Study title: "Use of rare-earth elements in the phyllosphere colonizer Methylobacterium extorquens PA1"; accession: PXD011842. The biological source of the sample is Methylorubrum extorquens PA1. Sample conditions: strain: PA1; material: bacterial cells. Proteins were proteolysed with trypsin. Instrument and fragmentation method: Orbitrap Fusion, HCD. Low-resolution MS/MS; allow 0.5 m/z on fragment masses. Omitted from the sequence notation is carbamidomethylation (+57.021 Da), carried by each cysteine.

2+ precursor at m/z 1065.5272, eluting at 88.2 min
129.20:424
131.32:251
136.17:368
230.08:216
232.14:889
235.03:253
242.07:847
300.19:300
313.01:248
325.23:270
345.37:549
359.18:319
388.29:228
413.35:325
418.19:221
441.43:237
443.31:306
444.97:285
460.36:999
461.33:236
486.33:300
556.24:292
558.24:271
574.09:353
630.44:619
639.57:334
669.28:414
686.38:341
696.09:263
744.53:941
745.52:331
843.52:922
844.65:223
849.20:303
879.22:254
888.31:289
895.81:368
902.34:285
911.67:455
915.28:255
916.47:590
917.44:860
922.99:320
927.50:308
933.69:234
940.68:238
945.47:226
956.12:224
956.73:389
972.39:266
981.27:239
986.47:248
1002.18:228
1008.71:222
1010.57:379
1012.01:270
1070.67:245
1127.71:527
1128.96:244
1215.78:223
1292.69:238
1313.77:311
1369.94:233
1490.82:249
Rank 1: LQMGGSDQWGNIVNGIDLGR
Confidence in the match: 0.99
Chemical formula: C90H144N28O30S; Monoisotopic mass: 2129.0324 Da; Explained intensity: 39%; Backbone bonds with an ion: 10 of 19; From protein: Tyrosine--tRNA ligase (tyrS, A0AAX3W9T0); Position in protein: 199-218; Species: Methylorubrum extorquens; Observed mass: 2129.040 Da; Order not fixed by the main ion series: L1-Q2, M3-Q8, G15-I16, D17-L18, G19-R20
Fragment annotation: 460.36 is y4 | 744.53 is y7 | 843.52 is y8 | 232.14 is y2 | 242.07 is b2 | 630.44 is y6 | 345.37 is y3 or a3 | 1127.71 is y11 | 956.73 is y9 | 745.52 is y7 13C | 413.35 is b4-NH3 | 1313.77 is y12 | 556.24 is b6-H2O | 986.47 is b9-NH3 | 1070.67 is y10 | 461.33 is y4 13C | 844.65 is y8 13C